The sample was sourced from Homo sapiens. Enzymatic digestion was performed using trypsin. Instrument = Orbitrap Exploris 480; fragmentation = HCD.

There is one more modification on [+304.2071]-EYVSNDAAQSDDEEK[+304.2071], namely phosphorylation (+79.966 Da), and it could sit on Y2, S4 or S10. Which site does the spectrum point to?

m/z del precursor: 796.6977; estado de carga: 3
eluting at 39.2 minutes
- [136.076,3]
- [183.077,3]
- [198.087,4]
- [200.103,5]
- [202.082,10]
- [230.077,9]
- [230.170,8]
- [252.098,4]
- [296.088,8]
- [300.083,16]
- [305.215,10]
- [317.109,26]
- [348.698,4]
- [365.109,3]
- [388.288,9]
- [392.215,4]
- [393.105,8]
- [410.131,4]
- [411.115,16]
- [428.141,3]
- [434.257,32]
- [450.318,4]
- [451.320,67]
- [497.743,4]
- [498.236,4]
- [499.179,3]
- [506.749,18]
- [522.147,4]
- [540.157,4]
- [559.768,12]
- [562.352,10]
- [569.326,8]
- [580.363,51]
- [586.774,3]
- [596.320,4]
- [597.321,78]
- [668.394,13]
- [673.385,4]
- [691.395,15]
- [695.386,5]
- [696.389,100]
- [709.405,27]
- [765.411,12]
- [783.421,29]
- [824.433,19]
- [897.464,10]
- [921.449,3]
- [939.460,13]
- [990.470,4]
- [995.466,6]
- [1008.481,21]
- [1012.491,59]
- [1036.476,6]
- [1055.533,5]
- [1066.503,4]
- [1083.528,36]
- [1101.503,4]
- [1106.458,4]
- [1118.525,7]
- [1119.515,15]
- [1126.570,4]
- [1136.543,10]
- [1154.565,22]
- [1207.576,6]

So it is S10: [+304.2071]-EYVSNDAAQS[+79.9663]DDEEK[+304.2071]. The site that agrees with b4 at 783.421, b6 at 1012.491 and b7 at 1083.528 is S10 and not S4. Agreement with b2 at 597.321, b3 at 696.389 and b6 at 1012.491 is found for S10 but not for Y2.

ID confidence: 99%
Ions assigned:
  136.08 Y immonium
  200.10 internal AQ
  202.08 internal SN
  230.08 internal ND
  305.22 tag ion
  317.11 internal SND
  434.26 b1
  451.32 y1
  562.35 y2-H2O
  569.33 a2
  580.36 y2
  597.32 b2
  668.39 a3
  691.40 y3-H2O
  696.39 b3
  709.41 y3
  765.41 b4-H2O
  783.42 b4
  824.43 y4
  897.46 b5
  921.45 y5-H2O
  939.46 y5
  995.47 b6-NH3
  1008.48 y6-H3PO4
  1012.49 b6
  1055.53 a7
  1066.50 b7-NH3
  1083.53 b7
  1106.46 y6
  1126.57 a8
  1154.57 b8
  1207.58 y8-H3PO4